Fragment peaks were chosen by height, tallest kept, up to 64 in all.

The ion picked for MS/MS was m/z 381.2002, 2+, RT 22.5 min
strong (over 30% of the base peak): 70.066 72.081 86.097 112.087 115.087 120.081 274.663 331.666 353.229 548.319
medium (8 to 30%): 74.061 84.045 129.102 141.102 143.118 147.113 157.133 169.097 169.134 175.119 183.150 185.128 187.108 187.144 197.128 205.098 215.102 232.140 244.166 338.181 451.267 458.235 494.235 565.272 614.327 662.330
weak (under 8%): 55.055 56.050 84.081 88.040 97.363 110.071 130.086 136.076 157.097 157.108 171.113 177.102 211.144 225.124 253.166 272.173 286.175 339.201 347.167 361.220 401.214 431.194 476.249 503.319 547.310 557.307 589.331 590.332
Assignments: {"y1": 175.119, "y2": 232.140, "y3": 347.167, "y4": 494.235, "y5": 565.272, "y6": 662.330, "y6^2": 331.666, "b2": 197.128, "y1-H2O": 157.108, "a2": 169.134, "int PA-CO": 141.102, "int PA": 169.097, "int PAFD": 431.194, "immonium P": 70.066, "immonium V": 72.081, "immonium D": 88.040, "immonium R-NH3": 112.087, "immonium F": 120.081}
Likeliest peptide: VPAFDGR [good]
Modified residues: none
Elemental formula: C34H52N10O10
Monoisotopic mass: 760.3868 Da
Share of listed intensity explained: 51%
Observed mass: 760.386 Da
Order taken from the database: none
Another precursor seems to contribute: FGVGPER, charge 2, m/z 381.20; its peaks: b2 205.098, y3 401.214, y4 458.235, y5 557.307, y6 614.327

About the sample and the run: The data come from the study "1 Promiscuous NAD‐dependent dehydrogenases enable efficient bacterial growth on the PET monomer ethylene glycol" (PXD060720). Sample species: Paracoccus denitrificans SD1. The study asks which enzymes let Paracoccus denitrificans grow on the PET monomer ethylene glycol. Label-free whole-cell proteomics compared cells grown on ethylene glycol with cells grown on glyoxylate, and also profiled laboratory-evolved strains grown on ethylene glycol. Enzymatic digestion was performed using trypsin. Fragmentation: HCD; instrument: Orbitrap Exploris 480.